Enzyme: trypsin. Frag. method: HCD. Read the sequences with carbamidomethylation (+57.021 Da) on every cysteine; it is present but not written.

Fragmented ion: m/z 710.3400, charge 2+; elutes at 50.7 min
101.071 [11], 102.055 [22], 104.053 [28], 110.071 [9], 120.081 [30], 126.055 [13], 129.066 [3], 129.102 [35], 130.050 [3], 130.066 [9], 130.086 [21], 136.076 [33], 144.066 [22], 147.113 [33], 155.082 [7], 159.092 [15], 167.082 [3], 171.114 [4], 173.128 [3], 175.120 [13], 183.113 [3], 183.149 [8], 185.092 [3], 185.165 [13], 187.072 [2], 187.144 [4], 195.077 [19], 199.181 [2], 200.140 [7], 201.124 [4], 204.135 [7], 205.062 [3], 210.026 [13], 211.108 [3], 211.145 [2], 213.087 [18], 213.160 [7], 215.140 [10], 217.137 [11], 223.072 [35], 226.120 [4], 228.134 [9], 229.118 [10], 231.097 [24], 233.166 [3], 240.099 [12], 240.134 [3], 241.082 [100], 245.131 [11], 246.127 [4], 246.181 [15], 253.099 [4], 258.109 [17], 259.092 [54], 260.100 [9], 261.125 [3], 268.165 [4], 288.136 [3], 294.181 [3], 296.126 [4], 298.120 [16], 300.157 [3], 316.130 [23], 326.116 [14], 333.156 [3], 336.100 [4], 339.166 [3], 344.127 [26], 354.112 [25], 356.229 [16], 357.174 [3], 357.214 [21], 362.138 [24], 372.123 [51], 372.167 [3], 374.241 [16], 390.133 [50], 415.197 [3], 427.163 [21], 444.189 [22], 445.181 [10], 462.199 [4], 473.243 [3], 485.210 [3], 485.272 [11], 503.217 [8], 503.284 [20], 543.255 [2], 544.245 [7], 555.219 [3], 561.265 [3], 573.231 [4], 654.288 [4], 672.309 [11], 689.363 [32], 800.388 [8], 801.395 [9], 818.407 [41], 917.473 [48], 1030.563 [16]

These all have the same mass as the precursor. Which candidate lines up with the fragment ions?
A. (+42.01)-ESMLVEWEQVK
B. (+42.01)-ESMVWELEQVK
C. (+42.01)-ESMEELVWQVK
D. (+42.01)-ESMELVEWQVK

Answer: A ((+42.01)-ESMLVEWEQVK). Matched b and y ions stand at 11 for A, 7 for B, 6 for C and 7 for D.

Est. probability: 90%
Ions assigned:
241.082  b2-H2O
259.092  b2
372.123  b3-H2O
390.133  b3
917.473  y7
818.407  y6
129.102  y1-H2O
147.113  y1
689.363  y5
104.053  immonium M
231.097  a2
362.138  a3
316.130  internal-EW
144.066  a1
102.055  immonium E
444.189  internal-WEQ
357.214  y3-NH3
130.086  y1-NH3
503.284  y4
258.109  internal-EQ
356.229  y3-H2O
374.241  y3
1030.563  y8
298.120  internal-EW-H2O
159.092  immonium W
246.181  y2
185.165  internal-LV-CO
240.099  internal-EQ-H2O
217.137  internal-ML-CO
485.272  y4-H2O
101.071  immonium Q
245.131  internal-ML
229.118  internal-VE
228.134  internal-QV
503.217  b4
800.388  y6-H2O
544.245  internal-VEWE
213.160  internal-LV
200.140  internal-QV-CO
573.231  internal-EWEQ
201.124  internal-VE-CO
357.174  internal-EQV
473.243  internal-MLVE
415.197  internal-VEW
485.210  b4-H2O
339.166  internal-EQV-H2O
288.136  internal-EW-CO
211.108  internal-VE-H2O
543.255  internal-WEQV